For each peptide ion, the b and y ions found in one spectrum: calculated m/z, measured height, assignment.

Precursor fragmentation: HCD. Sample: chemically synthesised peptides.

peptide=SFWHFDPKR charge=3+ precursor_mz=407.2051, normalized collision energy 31
175.119 19 = y1 / 200.637 100 = y3++ / 235.108 3 = b2 /
303.214 37 = y2 / 400.214 27 = y6++ / 400.267 34 = y3 /
493.254 10 = y7++ / 515.294 6 = y4 / 558.246 6 = b4 /
566.788 1 = y8++ / 662.362 21 = y5 / 705.314 2 = b5 /
799.421 5 = y6 / 820.341 11 = b6

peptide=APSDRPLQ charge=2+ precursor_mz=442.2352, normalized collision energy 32
147.076 12 = y1 / 169.097 7 = b2 / 357.213 4 = y3 /
406.717 46 = y7++ / 513.314 7 = y4 / 628.341 18 = y5 /
715.373 100 = y6 / 812.426 15 = y7

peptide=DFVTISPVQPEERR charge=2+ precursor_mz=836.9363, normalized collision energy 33
175.119 28 = y1 / 263.103 56 = b2 / 331.220 22 = y2 /
362.171 22 = b3 / 460.263 11 = y3 / 463.219 28 = b4 /
505.773 17 = y8++ / 549.289 17 = y9++ / 605.831 11 = y10++ /
656.354 17 = y11++ / 686.358 11 = y5 / 705.889 11 = y12++ /
779.423 100 = y13++ / 1010.538 22 = y8 / 1097.570 22 = y9 /
1311.702 6 = y11

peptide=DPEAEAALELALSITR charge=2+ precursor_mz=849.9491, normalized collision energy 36
175.119 21 = y1 / 213.087 53 = b2 / 276.167 12 = y2 /
342.130 100 = b3 / 389.251 10 = y3 / 413.167 47 = b4 /
476.283 32 = y4 / 542.209 39 = b5 / 589.367 25 = y5 /
613.246 39 = b6 / 660.404 38 = y6 / 684.284 30 = b7 /
773.488 50 = y7 / 797.368 7 = b8 / 902.531 76 = y8 /
926.410 6 = b9 / 1015.615 84 = y9 / 1086.652 90 = y10 /
1157.689 97 = y11 / 1286.731 58 = y12 / 1357.769 38 = y13 /
1486.811 6 = y14

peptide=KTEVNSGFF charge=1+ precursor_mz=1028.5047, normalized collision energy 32
230.150 11 = b2 / 313.155 16 = y2 / 359.193 25 = b3 /
458.261 100 = b4 / 572.304 23 = b5 / 659.336 42 = b6 /
670.320 15 = y6 / 716.357 28 = b7 / 799.362 13 = y7 /
863.426 90 = b8

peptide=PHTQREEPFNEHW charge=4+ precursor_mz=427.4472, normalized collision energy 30
205.097 8 = y1 / 235.119 30 = b2 / 250.461 1 = b6+++ /
293.475 6 = b7+++ / 310.667 2 = b5++ / 342.156 27 = y2 /
375.188 10 = b6++ / 439.709 100 = b7++ / 464.225 2 = b4 /
471.199 7 = y3 / 488.236 44 = b8++ / 561.770 4 = b9++ /
585.242 27 = y4 / 732.310 2 = y5 / 878.411 5 = b7

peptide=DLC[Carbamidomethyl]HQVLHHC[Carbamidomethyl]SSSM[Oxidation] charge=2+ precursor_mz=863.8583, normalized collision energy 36
166.053 39 = y1 / 229.118 18 = b2 / 253.085 36 = y2 /
340.117 14 = y3 / 389.149 23 = b3 / 427.149 7 = y4 /
502.243 9 = b8++ / 526.208 45 = b4 / 570.772 39 = b9++ /
587.180 18 = y5 / 650.787 28 = b10++ / 654.266 100 = b5 /
669.788 21 = y11++ / 694.303 18 = b11++ / 724.239 49 = y6 /
749.803 10 = y12++ / 753.335 95 = b6 / 861.298 38 = y7 /
866.419 70 = b7 / 974.382 16 = y8 / 1003.478 36 = b8 /
1073.450 13 = y9 / 1140.537 11 = b9 / 1201.509 8 = y10

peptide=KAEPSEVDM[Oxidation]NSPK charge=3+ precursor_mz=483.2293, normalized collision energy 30
147.113 5 = y1 / 200.139 3 = b2 / 244.166 24 = y2 /
257.137 1 = b5++ / 296.642 2 = y5++ / 329.182 29 = b3 /
331.198 9 = y3 / 354.155 7 = y6++ / 403.689 8 = y7++ /
426.235 9 = b4 / 445.241 17 = y4 / 513.267 22 = b5 /
560.253 3 = y10++ / 592.276 26 = y5 / 642.309 100 = b6 /
707.303 89 = y6 / 741.378 9 = b7 / 806.371 27 = y7 /
856.405 6 = b8 / 935.414 3 = y8 / 1022.446 1 = y9

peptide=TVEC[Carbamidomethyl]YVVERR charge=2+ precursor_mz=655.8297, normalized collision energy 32
175.119 87 = y1 / 201.123 74 = b2 / 329.703 3 = y5++ /
330.166 20 = b3 / 331.220 81 = y2 / 411.235 10 = y6++ /
460.263 8 = y3 / 490.197 12 = b4 / 491.250 100 = y7++ /
555.772 74 = y8++ / 559.331 16 = y4 / 605.306 26 = y9++ /
653.260 14 = b5 / 658.399 14 = y5 / 752.328 13 = b6 /
821.463 18 = y6 / 851.397 3 = b7 / 980.439 5 = b8 /
981.493 17 = y7 / 1110.536 24 = y8 / 1136.541 24 = b9

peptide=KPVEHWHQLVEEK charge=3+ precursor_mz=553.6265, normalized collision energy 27
147.113 17 = y1 / 226.155 2 = b2 / 276.155 19 = y2 /
389.206 4 = b6++ / 405.198 4 = y3 / 441.738 8 = y7++ /
457.735 8 = b7++ / 504.266 4 = y4 / 521.765 10 = b8++ /
534.777 8 = y8++ / 578.307 6 = b9++ / 591.325 6 = b5 /
603.307 6 = y9++ / 617.350 6 = y5 / 627.841 10 = b10++ /
667.828 8 = y10++ / 692.362 23 = b11++ / 717.362 12 = y11++ /
745.409 8 = y6 / 756.883 12 = b12++ / 765.889 100 = y12++ /
777.404 29 = b6 / 882.468 6 = y7 / 1068.547 4 = y8